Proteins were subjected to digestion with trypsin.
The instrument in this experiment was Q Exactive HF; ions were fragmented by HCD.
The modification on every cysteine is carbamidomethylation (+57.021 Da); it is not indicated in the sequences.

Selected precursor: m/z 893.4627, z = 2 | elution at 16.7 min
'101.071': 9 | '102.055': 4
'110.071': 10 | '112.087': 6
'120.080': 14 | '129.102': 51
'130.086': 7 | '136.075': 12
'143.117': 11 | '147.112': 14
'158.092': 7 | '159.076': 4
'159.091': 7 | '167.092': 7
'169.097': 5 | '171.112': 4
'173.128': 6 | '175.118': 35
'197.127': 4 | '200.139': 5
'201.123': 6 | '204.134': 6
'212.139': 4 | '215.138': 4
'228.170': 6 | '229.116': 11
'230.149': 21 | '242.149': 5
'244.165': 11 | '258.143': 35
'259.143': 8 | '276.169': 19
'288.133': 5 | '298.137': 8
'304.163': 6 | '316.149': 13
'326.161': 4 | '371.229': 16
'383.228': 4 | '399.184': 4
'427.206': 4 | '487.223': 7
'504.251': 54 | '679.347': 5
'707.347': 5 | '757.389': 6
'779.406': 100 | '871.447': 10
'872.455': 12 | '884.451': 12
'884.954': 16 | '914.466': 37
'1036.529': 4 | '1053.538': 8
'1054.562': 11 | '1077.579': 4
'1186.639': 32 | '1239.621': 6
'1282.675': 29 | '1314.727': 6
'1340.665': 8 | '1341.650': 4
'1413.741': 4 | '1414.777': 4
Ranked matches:
#1 LDSITWRPVVDNNTR, 99%
Monoisotopic mass: 1784.9169 Da; Share of listed intensity explained: 53%; Bond coverage: 7 of 14; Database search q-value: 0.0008; Residues the ladder does not order: L1-D2, T5-R7, P8-D11
Peak labels: 112.087 (imm R-NH3); 158.092 (y1-NH3); 159.091 (imm W); 175.118 (y1); 197.127 (int(PV)); 201.123 (a2); 215.138 (int(IT)); 229.116 (b2); 259.143 (y2-NH3); 276.169 (y2); 288.133 (int(TW)); 298.137 (b3-H2O); 316.149 (b3); 487.223 (y4-NH3); 504.251 (y4); 679.347 (y11++); 779.406 (y13++); 872.455 (b7); 884.451 (p-H2O++); 884.954 (p-NH3++); 914.466 (y8); 1053.538 (y9-NH3); 1239.621 (y10-NH3); 1282.675 (b11); 1340.665 (y11-NH3)